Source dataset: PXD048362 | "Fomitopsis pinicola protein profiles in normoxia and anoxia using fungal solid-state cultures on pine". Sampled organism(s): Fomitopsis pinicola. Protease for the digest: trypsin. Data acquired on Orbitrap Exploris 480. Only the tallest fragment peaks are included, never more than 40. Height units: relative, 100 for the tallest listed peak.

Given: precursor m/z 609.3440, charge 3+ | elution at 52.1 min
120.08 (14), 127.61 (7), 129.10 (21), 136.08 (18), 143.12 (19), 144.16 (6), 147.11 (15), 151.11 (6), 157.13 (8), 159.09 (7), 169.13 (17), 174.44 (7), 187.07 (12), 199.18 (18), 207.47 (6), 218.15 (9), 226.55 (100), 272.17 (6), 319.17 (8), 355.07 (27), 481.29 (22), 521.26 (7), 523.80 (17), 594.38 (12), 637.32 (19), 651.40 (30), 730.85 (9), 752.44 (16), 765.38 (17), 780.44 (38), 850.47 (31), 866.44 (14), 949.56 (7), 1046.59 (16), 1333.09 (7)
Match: RVPAGLGEPVFDKLEAK (confidence 90%)
Calculated monoisotopic mass: 1825.0098 Da | Precursor mass error: +0.2 ppm | From protein: Chorismate synthase (FOMPIDRAFT_1127222, S8F8U7) | Protein positions: 241-257 | Residues whose order the peaks leave open: R1-G5, P9-V10, F11-E15
Explained peaks:
147.11 → y1
218.15 → y2
850.47 → y7
1046.59 → y9
523.80 → y9 2+
481.29 → b5
594.38 → b6
651.40 → b7
780.44 → b8
129.10 → y1-H2O
120.08 → b2-NH3 2+
752.44 → a8